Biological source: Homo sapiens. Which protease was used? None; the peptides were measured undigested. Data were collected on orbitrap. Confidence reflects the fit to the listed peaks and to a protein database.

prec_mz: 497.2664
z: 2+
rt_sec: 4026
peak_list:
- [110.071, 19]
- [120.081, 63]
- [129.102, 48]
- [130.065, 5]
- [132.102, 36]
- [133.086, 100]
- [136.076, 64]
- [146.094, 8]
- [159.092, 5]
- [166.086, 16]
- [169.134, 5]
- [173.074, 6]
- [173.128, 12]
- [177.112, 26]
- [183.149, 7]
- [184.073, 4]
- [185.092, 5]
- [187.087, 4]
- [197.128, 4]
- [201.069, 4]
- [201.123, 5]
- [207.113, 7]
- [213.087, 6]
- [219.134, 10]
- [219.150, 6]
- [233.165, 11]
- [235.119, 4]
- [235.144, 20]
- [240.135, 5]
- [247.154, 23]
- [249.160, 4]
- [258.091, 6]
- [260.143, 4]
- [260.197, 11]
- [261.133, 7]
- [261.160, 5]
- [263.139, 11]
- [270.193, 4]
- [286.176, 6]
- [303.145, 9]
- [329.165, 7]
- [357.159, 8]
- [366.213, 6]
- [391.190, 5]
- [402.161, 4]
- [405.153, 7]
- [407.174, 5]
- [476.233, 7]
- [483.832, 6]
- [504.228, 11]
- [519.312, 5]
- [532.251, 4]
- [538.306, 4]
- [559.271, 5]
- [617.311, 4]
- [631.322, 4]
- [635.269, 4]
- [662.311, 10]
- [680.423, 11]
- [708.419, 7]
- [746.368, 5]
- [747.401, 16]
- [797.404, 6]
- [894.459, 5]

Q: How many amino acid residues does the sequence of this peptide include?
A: Length: 9 residues.

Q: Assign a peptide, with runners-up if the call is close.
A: VPCGVFMKI, probability 98%

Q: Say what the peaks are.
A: {"120.081": "imm F", "132.102": "y(1)", "169.134": "a(2)", "197.128": "b(2)", "260.197": "y(2)", "329.165": "a(4)", "357.159": "b(4)", "538.306": "y(4)", "797.404": "y(7)", "894.459": "y(8)"}